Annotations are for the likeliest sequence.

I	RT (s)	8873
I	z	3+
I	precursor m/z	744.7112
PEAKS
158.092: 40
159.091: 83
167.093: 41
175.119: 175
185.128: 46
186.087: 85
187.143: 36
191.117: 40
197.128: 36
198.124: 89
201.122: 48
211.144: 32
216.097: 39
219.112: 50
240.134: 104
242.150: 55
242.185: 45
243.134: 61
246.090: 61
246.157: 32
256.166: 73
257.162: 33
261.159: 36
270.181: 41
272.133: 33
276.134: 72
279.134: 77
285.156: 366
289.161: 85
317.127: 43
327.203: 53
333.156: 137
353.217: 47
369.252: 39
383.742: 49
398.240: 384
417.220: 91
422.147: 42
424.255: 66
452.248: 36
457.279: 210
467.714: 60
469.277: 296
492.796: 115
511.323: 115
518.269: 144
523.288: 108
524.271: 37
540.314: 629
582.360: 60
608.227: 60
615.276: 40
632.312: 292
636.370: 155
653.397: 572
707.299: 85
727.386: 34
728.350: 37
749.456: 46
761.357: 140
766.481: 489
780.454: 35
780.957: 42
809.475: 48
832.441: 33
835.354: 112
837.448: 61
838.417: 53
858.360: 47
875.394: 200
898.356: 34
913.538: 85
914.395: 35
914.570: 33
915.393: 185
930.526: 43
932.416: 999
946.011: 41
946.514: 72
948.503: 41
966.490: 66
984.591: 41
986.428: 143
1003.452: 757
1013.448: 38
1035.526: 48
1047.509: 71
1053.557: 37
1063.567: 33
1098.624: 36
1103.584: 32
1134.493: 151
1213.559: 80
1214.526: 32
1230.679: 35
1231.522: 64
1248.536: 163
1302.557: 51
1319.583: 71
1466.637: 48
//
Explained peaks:
- 175.119: y1 +R
- 289.161: y2 +N
- 417.220: y3 +Q
- 518.269: y4 +T
- 632.312: y5 +N
- 761.357: y6 +E
- 875.394: y7 +N
- 932.416: y8 +G
- 1003.452: y9 +A
- 1134.493: y10 +M
- 1248.536: y11 +N
- 1319.583: y12 +A
- 1466.637: y13 +F
- 285.156: b2 +(+57.02)-LN
- 398.240: b3 +L
- 469.277: b4 +A
- 540.314: b5 +A
- 653.397: b6 +L
- 766.481: b7 +I
- 984.591: b9 +FA
- 1098.624: b10 +N
- 158.092: y1-NH3
- 272.133: y2-NH3
- 915.393: y8-NH3
- 986.428: y9-NH3
- 1302.557: y12-NH3
- 452.248: b4-NH3
- 523.288: b5-NH3
- 636.370: b6-NH3
- 749.456: b7-NH3
- 257.162: a2
- 185.128: int(LA)
- 186.087: int(AN)
- 191.117: int(FA-CO)
- 216.097: int(NT)
- 219.112: int(FA)
- 246.090: int(NM)
- 256.166: int(LAA)
- 261.159: int(IF)
- 317.127: int(ANM)
- 333.156: int(FAN)
- 369.252: int(LAAL)
Best hit: (+57.02)-LNLAALIFANMAGNENTQNR, moderate

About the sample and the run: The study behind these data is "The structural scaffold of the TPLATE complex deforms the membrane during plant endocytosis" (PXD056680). The sample material stems from Arabidopsis thaliana. Proteolysis: trypsin.